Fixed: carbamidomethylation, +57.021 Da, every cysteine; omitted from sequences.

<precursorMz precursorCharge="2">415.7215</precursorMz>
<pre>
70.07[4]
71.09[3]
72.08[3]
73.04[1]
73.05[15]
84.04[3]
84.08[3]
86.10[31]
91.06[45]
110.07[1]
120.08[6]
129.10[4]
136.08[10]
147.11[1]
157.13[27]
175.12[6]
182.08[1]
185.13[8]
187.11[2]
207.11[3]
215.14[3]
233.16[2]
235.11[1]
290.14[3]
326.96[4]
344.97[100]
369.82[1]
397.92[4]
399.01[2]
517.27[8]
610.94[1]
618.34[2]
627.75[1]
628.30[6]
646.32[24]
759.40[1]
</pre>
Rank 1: ALENLDR
Probability correct: 50%
Other contenders: AIENLDR, probability 50%
The I/L forms fit the peaks equally well.
Precursor neutral mass: 829.428 Da
Fragment ions for the first candidate:
175.12  y1
290.14  y2
517.27  y4
646.32  y5
759.40  y6
185.13  b2
157.13  a2
84.04  Imm-E-18
86.10  Imm-L/I

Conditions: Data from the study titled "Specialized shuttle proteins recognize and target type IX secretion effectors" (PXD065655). Biological source: Flavobacterium johnsoniae. Experimental condition: strain: CJ1827 (streptomycin-resistant derivative of ATCC 17061); material: cell lysate; medium: Casitone Yeast Extract (CYE); extract: anti-GFP co-immunoprecipitation after DSSO cross-linking. Proteins were cut into peptides with trypsin. The instrument in this experiment was Q Exactive Plus. Peaks come from MaxQuant's processed lists, in which most multiply charged fragments are given as 1+.